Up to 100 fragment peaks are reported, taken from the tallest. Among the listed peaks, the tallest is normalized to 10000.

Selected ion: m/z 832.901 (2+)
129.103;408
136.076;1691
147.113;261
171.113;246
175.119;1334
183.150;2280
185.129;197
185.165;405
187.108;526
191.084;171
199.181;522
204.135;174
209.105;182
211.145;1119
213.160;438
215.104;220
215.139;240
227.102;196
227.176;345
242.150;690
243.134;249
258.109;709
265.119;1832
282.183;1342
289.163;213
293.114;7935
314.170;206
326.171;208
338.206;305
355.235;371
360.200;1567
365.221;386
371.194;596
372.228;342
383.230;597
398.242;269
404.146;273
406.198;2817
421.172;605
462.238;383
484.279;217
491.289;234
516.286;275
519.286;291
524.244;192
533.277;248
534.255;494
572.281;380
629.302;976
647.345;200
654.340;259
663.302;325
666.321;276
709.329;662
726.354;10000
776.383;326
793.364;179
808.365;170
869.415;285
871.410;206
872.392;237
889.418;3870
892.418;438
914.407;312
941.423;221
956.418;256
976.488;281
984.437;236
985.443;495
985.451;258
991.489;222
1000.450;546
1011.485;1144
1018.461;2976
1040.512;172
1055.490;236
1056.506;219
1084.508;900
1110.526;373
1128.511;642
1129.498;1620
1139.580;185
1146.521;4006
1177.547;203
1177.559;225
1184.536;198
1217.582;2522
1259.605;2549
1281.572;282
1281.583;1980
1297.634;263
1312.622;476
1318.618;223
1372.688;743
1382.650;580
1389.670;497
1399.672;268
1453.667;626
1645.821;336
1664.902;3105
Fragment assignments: {"175.119": "y1", "289.163": "y2", "360.200": "y3", "572.281": "y5", "629.302": "y6", "726.354": "y7", "889.418": "y8", "1018.461": "y9", "1146.521": "y10", "1259.605": "y11", "1372.688": "y12", "293.114": "b2", "406.198": "b3", "519.286": "b4", "647.345": "b5", "776.383": "b6", "709.329": "y7-NH3", "871.410": "y8-H2O", "872.392": "y8-NH3", "1000.450": "y9-H2O", "1128.511": "y10-H2O", "1129.498": "y10-NH3", "265.119": "a2", "491.289": "a4", "199.181": "internal II-CO", "215.139": "internal EI-CO", "227.176": "internal II", "242.150": "internal IQ", "243.134": "internal EI", "258.109": "internal QE", "355.235": "internal IIQ", "371.194": "internal IQE", "421.172": "internal QEY", "484.279": "internal EIIQ", "534.255": "internal IQEY", "136.076": "immonium Y"}
Sequence: YEIIQEYPGPDANR 99%
PTMs: none
Chemical formula: C74H109N19O25
Theoretical neutral mass: 1663.7842 Da
Bonds covered: 11 of 13
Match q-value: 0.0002
From protein: Aminodeoxyfutalosine synthase (mqnE1, A0ABY3Z389)
Protein positions: 370-383
Species: Streptomyces rimosus
Observed mass: 1663.787 Da

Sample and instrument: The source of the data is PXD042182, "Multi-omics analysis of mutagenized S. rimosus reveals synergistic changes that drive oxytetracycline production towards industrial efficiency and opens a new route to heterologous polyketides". Organism: Streptomyces rimosus subsp. rimosus. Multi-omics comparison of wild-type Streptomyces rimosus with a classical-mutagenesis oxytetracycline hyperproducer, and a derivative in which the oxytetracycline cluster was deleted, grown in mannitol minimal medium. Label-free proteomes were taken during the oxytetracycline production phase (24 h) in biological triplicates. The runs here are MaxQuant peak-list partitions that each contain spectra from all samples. Experimental condition: material: cells. Peptides were produced with trypsin as the protease. For these measurements the instrument was Q Exactive HF. Processing: isotope clusters collapsed and converted to charge 1; other peaks left as measured.